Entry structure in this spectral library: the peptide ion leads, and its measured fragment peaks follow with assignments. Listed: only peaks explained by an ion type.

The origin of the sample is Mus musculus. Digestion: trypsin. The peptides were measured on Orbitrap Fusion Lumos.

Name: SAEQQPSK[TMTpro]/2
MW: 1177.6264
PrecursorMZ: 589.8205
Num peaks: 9
159.076 226 b2
288.119 154 b3
305.214 90 whole tag
373.230 71 y4-H2O^2
416.178 72 b4
451.320 325 y1
538.352 320 y2
635.405 999 y3
746.437 104 y4-NH3
ID confidence: confident

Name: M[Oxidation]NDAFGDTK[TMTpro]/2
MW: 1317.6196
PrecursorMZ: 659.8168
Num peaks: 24
120.080 222 imm(F)
198.087 174 b2-CH4SO
230.077 91 internal-ND
244.075 91 b2-H2O
245.059 182 b2-NH3
262.085 737 b2
301.114 103 internal-NDA
305.214 191 whole tag
313.114 326 b3-CH4SO
359.102 172 b3-H2O
360.086 373 b3-NH3
377.112 999 b3
384.151 168 b4-CH4SO
420.154 53 a4
431.122 92 b4-NH3
448.149 263 b4
451.319 472 y1
552.367 764 y2
667.394 242 y3
706.404 105 y4-H2O
724.415 875 y4
871.483 427 y5
942.519 130 y6
1057.547 56 y7
ID confidence: confident